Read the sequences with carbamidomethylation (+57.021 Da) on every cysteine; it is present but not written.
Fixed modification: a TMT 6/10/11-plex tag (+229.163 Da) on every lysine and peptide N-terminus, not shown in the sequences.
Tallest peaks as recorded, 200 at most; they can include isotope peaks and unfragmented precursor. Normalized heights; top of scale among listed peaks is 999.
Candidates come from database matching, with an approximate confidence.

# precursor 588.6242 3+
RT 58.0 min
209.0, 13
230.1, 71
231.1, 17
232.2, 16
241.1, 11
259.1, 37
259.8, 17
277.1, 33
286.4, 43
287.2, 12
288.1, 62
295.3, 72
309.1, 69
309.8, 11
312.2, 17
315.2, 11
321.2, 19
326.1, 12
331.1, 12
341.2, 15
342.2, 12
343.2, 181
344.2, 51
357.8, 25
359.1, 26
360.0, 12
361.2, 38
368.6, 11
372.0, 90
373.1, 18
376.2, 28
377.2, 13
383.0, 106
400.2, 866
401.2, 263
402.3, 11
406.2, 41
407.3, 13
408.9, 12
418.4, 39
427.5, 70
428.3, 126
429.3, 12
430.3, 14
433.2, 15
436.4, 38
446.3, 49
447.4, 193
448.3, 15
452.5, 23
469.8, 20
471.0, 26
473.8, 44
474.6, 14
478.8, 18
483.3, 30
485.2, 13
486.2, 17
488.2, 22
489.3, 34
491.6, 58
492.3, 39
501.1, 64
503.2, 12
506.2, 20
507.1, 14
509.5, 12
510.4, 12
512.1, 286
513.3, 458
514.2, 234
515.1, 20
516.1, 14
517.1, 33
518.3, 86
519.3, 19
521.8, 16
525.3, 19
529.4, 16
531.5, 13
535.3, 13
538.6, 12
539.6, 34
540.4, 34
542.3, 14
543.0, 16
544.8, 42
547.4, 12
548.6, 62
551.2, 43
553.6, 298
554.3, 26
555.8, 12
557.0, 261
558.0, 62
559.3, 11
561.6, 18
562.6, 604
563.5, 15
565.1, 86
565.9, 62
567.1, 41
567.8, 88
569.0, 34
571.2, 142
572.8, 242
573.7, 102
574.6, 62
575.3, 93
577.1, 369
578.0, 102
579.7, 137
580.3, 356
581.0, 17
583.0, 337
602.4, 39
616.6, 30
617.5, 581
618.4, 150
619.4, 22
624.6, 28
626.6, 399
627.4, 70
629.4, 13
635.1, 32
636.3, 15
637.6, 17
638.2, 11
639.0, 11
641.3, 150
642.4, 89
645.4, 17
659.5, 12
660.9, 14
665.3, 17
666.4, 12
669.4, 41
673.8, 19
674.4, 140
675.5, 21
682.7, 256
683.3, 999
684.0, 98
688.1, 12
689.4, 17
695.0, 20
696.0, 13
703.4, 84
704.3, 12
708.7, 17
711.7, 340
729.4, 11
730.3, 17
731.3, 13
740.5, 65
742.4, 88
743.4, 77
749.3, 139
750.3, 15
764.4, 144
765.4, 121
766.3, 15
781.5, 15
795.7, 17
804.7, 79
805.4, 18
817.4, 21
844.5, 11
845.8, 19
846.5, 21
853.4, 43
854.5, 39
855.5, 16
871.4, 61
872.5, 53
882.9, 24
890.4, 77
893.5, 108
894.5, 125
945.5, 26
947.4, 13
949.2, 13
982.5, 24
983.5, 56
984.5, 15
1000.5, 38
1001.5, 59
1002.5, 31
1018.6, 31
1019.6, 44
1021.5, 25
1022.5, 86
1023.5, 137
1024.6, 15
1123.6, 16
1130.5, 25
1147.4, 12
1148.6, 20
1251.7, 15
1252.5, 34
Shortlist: not identified
Precursor neutral mass: 1762.851 Da

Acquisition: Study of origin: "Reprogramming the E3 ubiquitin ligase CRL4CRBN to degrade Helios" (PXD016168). This one is from Homo sapiens. Digestion was done with trypsin. Spectra from Orbitrap Fusion Lumos, fragmentation method CID. Fragment m/z values are accurate only to about 0.5.